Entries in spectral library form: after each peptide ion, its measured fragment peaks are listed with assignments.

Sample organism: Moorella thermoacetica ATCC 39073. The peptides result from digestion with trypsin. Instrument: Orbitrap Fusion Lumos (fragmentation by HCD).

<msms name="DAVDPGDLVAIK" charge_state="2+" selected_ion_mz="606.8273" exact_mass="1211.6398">
<mz>110.072 120.081 129.103 130.087 136.076 143.118 147.113 158.093 159.076 159.092 175.119 178.246 183.149 185.165 187.072 187.107 215.103 217.136 228.136 231.097 240.134 251.150 258.141 263.139 270.108 286.140 294.143 331.060 331.234 341.219 359.054 375.197 376.228 383.191 401.167 406.748 430.303 482.261 490.224 495.108 498.222 525.306 543.391 553.300 587.279 597.288 666.384 668.325 715.322 715.443 731.402 750.450 762.227 781.416 786.378 787.424 802.452 812.489 927.515 997.575 1023.570 1026.584 1041.493 1077.014</mz>
<i>11 10 13 5 25 8 9 5 40 18 18 10 5 5 49 6 9 8 5 16 6 5 5 64 10 18 20 15 11 7 20 17 5 9 6 44 7 11 10 5 5 5 7 16 39 9 9 13 22 9 6 5 9 6 8 10 5 100 41 5 6 7 5 5</i>
<annotation>"" "" "y1-H2O" "y1-NH3" "" "" "y1" "" "a2" "" "" "" "" "" "b2" "" "" "" "" "" "" "" "" "" "internal-DPG" "b3" "" "" "y3" "" "" "" "" "internal-AVDP" "b4" "y8^2" "y4" "internal-PGDLV" "" "" "b5" "" "y5" "internal-PGDLVA" "" "" "" "" "" "" "" "" "" "" "" "" "" "y8" "y9" "" "" "y10" "" ""</annotation>
</msms>
How sure: 99%